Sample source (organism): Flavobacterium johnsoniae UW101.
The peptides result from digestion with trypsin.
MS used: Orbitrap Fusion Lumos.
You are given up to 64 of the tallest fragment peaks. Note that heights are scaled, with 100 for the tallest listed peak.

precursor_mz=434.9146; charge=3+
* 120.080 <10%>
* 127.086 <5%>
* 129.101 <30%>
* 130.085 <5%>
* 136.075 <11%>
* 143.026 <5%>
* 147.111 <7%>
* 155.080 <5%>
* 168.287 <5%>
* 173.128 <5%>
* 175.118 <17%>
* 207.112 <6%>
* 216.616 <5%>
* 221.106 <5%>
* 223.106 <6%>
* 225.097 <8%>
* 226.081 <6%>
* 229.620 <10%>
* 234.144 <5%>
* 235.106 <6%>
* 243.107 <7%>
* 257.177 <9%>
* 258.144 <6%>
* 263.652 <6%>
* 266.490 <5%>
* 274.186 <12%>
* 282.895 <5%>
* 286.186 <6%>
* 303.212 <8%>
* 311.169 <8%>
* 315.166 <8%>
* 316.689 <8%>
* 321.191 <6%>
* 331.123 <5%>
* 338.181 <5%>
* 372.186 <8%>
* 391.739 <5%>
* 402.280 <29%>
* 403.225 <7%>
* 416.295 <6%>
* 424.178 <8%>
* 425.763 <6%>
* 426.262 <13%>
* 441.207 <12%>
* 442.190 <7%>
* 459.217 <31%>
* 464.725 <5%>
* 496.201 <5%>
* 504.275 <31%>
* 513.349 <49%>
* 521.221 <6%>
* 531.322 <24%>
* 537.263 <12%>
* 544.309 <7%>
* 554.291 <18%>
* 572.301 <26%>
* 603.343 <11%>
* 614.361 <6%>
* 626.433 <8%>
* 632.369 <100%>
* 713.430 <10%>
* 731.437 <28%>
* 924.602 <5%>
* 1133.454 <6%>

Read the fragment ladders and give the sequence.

Precursor neutral mass is 1301.722 Da (m/z 434.9146, charge state 3+).

The y series goes from the C-terminus, and its starting value is water plus a proton (19.018):
y1 147.111: +128.093 = K
y2 303.212: +156.101 = R
y3 402.280: +99.068 = V
y4 531.322: +129.042 = E
y5 632.369: +101.047 = T
y6 731.437: +99.068 = V
Remainder from the last y ion to MH+: 571.29 = a gap, not read here

b ladder, read from the N-terminal end, beginning with a proton (1.007):
b2 258.144: +257.137 = a gap that fits E + K, or R + T (order open)
b3 372.186: +114.042 = N
b4 459.217: +87.031 = S
b5 572.301: +113.084 = L/I

Partial sequence: [gap 257.137]NSLVTEVRK. Leu and Ile weigh the same, so both are written L.

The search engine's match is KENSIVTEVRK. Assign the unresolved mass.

- KE: calculated 257.138, observed 257.137
The peptide's calculated mass is 1301.730 Da.

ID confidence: very high
Explained peaks:
147.111: y1
303.212: y2
402.280: y3
531.322: y4
632.369: y5
316.689: y5^2
731.437: y6
258.144: b2
372.186: b3
459.217: b4
572.301: b5
129.101: y1-H2O
130.085: y1-NH3
286.186: y2-NH3
614.361: y5-H2O
713.430: y6-H2O
441.207: b4-H2O
442.190: b4-NH3
221.106: b4-H2O^2
554.291: b5-H2O
544.309: a5
315.166: int(NSI)
331.123: int(ENS)